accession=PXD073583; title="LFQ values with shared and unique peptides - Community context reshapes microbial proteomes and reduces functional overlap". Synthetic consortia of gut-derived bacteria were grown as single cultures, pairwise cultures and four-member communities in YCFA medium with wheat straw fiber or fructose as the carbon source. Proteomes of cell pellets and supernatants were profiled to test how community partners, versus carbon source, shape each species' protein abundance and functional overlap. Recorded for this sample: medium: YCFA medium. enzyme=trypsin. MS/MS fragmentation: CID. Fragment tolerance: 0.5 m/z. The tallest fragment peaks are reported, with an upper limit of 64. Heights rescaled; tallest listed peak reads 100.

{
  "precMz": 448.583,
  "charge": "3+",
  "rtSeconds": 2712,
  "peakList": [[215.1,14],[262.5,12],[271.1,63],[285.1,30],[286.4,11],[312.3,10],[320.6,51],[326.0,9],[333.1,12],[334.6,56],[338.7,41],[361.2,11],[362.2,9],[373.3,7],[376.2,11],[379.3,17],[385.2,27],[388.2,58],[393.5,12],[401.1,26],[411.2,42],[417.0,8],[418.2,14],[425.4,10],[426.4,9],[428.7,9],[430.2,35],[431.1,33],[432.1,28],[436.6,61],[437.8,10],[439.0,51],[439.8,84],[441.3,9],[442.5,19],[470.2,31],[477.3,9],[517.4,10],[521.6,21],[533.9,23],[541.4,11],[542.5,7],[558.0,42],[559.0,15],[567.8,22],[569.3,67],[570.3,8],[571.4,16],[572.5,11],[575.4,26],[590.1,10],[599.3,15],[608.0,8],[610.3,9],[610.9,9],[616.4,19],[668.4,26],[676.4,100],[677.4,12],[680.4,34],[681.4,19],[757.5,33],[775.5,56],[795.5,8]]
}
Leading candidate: FHNAVVTSDLIK
Posterior probability: 0.99
Chemical formula: C61H98N16O18
Calculated monoisotopic mass: 1342.7245 Da
Backbone bonds with an ion: 6 of 11
Source protein: Oligopeptide transport system substrate-binding protein (SAMN02745229_00303, A0A1M5QH46)
Protein positions: 151-162
Precursor neutral mass: 1342.727 Da
Identified fragments: 285.1 -> b2, 334.6 -> b6 2+, 338.7 -> y6 2+, 373.3 -> y3, 385.2 -> b7 2+, 388.2 -> y7 2+, 428.7 -> b8 2+ or y8-H2O 2+, 470.2 -> b4, 533.9 -> b10-H2O 2+, 569.3 -> b5, 570.3 -> b5 iso1, 575.4 -> y5, 599.3 -> b11 2+ or y11 2+, 668.4 -> b6, 676.4 -> y6, 677.4 -> y6 iso1, 775.5 -> y7